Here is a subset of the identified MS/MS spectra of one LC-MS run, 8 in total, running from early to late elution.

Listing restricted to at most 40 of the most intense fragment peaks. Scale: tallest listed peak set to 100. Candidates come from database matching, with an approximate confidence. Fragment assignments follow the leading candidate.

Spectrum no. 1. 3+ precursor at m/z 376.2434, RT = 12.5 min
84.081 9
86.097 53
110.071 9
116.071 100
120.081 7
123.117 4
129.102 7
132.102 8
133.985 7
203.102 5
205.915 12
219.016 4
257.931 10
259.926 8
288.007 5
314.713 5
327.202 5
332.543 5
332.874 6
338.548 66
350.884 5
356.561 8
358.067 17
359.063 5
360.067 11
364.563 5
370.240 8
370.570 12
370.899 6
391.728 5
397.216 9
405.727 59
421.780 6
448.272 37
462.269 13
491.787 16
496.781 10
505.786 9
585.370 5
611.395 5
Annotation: 86.097: L/I immonium | 132.102: y1 | 314.713: y5²⁺ | 370.240: precursor-H2O³⁺ | 370.570: precursor-NH3³⁺ | 421.780: y7²⁺ | 611.395: y5-NH3
Putative peptide: QRTIARLRL (very likely, 90%)

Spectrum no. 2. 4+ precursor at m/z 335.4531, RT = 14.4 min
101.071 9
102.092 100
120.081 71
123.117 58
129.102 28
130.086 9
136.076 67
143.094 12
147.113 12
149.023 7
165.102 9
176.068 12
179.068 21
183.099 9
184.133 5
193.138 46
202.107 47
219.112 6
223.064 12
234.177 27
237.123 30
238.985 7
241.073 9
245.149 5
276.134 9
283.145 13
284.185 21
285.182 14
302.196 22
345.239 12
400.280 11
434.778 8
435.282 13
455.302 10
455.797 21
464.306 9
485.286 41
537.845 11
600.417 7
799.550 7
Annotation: 101.071: Q immonium | 120.081: F immonium | 129.102: y1-H2O | 130.086: y1-NH3 | 136.076: Y immonium | 147.113: y1 | 237.123: a2 | 400.280: y7²⁺ | 455.797: y8-NH3²⁺ | 464.306: y8²⁺ | 537.845: y9²⁺ | 600.417: y5 | 799.550: y7
Putative peptide: TYFQAKIRALK (very likely, 95%)

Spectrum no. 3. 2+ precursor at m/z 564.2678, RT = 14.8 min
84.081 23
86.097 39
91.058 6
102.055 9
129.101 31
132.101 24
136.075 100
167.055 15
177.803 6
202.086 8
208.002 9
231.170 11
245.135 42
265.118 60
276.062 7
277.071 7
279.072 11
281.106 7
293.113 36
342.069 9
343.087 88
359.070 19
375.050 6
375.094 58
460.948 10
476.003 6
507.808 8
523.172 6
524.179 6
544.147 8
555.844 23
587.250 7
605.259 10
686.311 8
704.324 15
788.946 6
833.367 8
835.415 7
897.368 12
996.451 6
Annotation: 84.081: K-NH3 immonium | 86.097: L/I immonium | 102.055: E immonium | 132.101: y1 | 136.075: Y immonium | 231.170: y2 | 265.118: a2 | 293.113: b2 | 704.324: b6-CH4SO | 833.367: b7-CH4SO | 835.415: y7 | 897.368: b7 | 996.451: b8
Putative peptide: YEEAM(+15.99)KEVL (very likely, 90%)

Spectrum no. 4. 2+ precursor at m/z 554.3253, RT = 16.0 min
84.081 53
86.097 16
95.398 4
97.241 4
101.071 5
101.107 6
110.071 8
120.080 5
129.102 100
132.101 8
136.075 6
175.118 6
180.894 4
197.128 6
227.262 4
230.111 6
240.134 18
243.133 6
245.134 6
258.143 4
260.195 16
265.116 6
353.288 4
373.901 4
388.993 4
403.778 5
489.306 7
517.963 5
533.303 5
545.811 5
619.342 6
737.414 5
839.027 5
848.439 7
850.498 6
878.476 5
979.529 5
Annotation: 84.081: K-NH3 immonium | 86.097: L/I immonium | 101.071: Q immonium | 101.107: a1 | 120.080: F immonium | 132.101: y1 | 240.134: b2-H2O | 258.143: b2 | 260.195: y2 | 545.811: precursor-NH3²⁺ | 619.342: b5 | 848.439: b7 | 850.498: y7
Putative peptide: KETFLTQKL (near certain, 99%)

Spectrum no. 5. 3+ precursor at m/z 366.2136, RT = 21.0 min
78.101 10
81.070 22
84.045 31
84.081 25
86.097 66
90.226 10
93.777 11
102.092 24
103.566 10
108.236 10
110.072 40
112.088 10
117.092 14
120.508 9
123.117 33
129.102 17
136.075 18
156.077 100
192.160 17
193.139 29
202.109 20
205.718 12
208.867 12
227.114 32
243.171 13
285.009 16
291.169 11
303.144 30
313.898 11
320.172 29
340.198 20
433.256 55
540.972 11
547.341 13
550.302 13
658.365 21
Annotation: 84.045: Q-NH3 immonium | 86.097: L/I immonium | 110.072: H immonium | 112.088: R-NH3 immonium | 136.075: Y immonium | 156.077: y1 | 227.114: y2 | 303.144: b2-NH3 | 320.172: b2 | 340.198: y3 | 433.256: b3 | 550.302: y5-NH3 | 658.365: b5
Putative peptide: YRLPQVLAH (near certain, 98%)

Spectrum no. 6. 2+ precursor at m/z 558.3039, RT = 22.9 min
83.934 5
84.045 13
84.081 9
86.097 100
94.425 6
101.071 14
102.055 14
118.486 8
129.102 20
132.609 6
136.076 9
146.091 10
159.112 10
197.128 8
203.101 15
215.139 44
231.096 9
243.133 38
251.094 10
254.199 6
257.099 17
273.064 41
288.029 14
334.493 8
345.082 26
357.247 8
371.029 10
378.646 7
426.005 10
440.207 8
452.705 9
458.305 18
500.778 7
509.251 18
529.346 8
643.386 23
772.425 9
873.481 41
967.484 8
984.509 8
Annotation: 84.045: E-H2O immonium | 86.097: L/I immonium | 102.055: E immonium | 203.101: internal ET-CO | 215.139: a2 | 231.096: internal ET | 243.133: b2 | 458.305: y4 | 529.346: y5 | 643.386: y6 | 772.425: y7 | 873.481: y8 | 967.484: b9-NH3 | 984.509: b9
Putative peptide: LETENAGLRL (very likely, 95%)

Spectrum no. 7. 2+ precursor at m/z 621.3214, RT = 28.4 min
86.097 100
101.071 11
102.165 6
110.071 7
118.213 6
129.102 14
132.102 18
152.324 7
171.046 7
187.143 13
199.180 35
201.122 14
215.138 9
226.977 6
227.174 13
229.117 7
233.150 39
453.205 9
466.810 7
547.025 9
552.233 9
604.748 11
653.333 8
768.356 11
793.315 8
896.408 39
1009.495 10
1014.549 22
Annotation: 86.097: L/I immonium | 101.071: Q immonium | 110.071: H immonium | 132.102: y1 | 201.122: a2 | 215.138: y2-H2O | 229.117: b2 | 233.150: y2 | 453.205: b4 | 653.333: b6 | 768.356: b7 | 896.408: b8 | 1009.495: b9
Putative peptide: VESHLSDQLTL (near certain, 99%)

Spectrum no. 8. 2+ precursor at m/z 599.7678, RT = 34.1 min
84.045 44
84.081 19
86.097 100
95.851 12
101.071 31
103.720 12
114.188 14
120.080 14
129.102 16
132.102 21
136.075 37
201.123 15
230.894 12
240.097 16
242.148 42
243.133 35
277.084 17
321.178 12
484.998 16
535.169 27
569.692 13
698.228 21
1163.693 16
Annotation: 84.045: E-H2O immonium | 86.097: L/I immonium | 101.071: Q immonium | 132.102: y1 | 136.075: Y immonium | 242.148: y2-H2O | 243.133: y2-NH3 | 277.084: b2 | 535.169: b4 | 698.228: b5
Putative peptide: M(+15.99)EEEYIQQL (near certain, 99%)

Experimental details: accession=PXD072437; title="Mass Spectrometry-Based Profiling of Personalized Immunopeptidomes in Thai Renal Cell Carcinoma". The origin of the sample is Homo sapiens. Conditions of this sample: material: kidney tumour tissue; clinical group: renal cell carcinoma; extract: HLA class I immunopeptides (W6/32 immunoprecipitation); fraction: 3. The peptides were measured without protease digestion. MS used: Q Exactive HF.